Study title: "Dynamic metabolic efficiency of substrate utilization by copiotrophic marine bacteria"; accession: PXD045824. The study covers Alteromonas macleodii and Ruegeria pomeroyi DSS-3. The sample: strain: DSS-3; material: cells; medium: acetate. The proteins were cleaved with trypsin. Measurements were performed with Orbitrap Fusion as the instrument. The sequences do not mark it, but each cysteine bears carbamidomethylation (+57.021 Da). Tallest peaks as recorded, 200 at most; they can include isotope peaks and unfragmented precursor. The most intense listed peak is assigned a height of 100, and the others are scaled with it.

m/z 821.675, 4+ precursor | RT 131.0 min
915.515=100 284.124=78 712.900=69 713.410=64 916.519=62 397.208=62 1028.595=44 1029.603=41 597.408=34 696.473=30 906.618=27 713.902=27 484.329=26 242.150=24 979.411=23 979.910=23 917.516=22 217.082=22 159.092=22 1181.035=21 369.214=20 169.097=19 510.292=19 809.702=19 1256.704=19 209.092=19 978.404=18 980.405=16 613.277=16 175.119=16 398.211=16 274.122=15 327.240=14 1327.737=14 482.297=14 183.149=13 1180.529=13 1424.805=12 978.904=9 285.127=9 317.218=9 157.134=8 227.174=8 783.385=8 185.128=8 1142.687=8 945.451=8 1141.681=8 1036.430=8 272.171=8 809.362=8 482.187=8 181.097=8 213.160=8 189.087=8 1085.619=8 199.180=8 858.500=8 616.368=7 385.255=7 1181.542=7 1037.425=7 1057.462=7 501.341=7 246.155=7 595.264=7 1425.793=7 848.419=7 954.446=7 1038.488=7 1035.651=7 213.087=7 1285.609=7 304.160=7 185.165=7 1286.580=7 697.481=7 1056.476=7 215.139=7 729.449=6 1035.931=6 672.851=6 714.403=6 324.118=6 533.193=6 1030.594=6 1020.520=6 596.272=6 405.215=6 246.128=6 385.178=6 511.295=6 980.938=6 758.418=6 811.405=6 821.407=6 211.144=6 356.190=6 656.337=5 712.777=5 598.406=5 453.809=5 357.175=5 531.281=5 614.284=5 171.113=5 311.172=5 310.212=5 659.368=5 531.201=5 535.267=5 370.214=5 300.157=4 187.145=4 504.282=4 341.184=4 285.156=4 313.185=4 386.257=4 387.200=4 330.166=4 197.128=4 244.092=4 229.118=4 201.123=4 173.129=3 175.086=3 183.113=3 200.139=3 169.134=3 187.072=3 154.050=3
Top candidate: EPDENGDLFARPLEWHGEGVEPIVLVLPR, probability 90%
PTMs: none; Elemental formula: C149H227N39O45; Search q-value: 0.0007; Protein: Ribonuclease R (rnr, Q5LN82); Precursor neutral mass: 3282.671 Da; Order not shown by the fragments: E1-V20, P22-I23
Assigned peaks: y1+ (175.119) | y2+ (272.171) | y3+ (385.255) | y4+ (484.329) | y5+ (597.408) | y6+ (696.473) | y8+ (906.618) | y8++ (453.809) | y9+ (1035.651) | b2-H2O+ (209.092) | b3-H2O+ (324.118) | b21-H2O++ (1180.529) | b21-NH3++ (1181.035) | b23-H2O++ (1285.609) | internal GEG (244.092) | internal PIV (310.212) | Imm-W (159.092) | y3+ M+1 (386.257) | y5+ M+1 (598.406) | y6+ M+1 (697.481) | b21-NH3++ M+1 (1181.542)
Apparently also in the isolation window: SEPADLIGEIDALGIK [z=2] - b2+ (217.082) | y3+ (317.218) | y5+ (501.341) | y6+ (616.368) | y7+ (729.449) | b8+ (783.385) | y9+ (915.515) | y10+ (1028.595) | y11+ (1141.681) | y12+ (1256.704) | y13+ (1327.737) | y14+ (1424.805)